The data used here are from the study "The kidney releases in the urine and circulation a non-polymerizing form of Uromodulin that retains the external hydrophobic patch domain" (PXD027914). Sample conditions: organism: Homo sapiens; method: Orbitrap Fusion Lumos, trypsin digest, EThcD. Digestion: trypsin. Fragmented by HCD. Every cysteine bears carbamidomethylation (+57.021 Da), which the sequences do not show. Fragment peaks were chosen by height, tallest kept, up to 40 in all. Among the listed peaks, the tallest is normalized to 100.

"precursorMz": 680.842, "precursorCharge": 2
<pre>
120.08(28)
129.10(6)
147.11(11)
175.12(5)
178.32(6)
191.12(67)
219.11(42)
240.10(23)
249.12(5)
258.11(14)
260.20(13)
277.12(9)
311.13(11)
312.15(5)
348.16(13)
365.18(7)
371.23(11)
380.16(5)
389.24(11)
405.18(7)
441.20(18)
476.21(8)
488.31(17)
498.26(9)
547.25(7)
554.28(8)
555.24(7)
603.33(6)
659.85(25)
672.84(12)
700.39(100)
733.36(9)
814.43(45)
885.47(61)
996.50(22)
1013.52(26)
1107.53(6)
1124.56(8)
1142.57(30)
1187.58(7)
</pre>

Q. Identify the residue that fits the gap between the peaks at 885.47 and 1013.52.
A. The step is 128.05; glutamine (Q) has residue mass 128.06 and matches it.

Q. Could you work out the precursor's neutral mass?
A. That works out to 1359.669 Da: (m/z − 1.00728) × 2.

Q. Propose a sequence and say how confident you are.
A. AFEQANPDVEIK - almost certain, 99%

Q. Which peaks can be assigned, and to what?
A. 120.08 immonium F | 129.10 y1-H2O | 147.11 y1 | 191.12 a2 | 219.11 b2 | 240.10 int. EQ-H2O | 249.12 int. FE-CO | 258.11 int. EQ | 260.20 y2 | 277.12 int. FE | 312.15 int. PDV | 348.16 b3 | 371.23 y3-H2O | 389.24 y3 | 405.18 int. FEQ | 441.20 int. PDVE | 476.21 b4 | 488.31 y4 | 498.26 y9-H2O++ | 547.25 b5 | 554.28 int. PDVEI | 603.33 y5 | 700.39 y6 | 814.43 y7 | 885.47 y8 | 996.50 y9-NH3 | 1013.52 y9 | 1124.56 y10-H2O | 1142.57 y10

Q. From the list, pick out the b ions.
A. b2, b3, b4 and b5.

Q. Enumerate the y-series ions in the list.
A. y1, y2, y3, y4, y5, y6, y7, y8, y9 and y10.